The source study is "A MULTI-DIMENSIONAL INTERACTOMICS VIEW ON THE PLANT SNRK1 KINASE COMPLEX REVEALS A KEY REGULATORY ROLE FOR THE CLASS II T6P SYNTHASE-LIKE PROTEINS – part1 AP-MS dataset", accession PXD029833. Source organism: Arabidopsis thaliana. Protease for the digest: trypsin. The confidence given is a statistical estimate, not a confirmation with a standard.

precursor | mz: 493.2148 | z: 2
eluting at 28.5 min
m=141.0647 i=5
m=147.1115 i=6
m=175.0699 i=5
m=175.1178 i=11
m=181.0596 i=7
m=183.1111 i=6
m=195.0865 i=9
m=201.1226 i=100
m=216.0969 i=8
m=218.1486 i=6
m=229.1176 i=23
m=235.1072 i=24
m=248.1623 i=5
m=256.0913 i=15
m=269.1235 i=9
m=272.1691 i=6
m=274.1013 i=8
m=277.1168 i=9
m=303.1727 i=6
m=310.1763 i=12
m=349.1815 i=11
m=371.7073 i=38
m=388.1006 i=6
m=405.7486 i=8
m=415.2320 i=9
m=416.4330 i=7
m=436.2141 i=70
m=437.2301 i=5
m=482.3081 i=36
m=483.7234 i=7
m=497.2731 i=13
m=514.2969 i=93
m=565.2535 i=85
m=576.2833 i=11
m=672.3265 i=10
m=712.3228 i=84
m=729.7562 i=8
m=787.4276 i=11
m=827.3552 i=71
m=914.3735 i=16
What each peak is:
  565.2535 y5
  712.3228 y6
  827.3552 y7
  436.2141 y4
  914.3735 y8
  256.0913 b3-H2O
  175.1178 y1
  349.1815 y3
  277.1168 int(FE)
  274.1013 b3
  141.0647 b2-H2O
  175.0699 int(SS)
Plausible peptides:
* ASDFESSSR - 99%
Mods: none
Share of listed intensity explained: 44%
Observed mass: 984.415 Da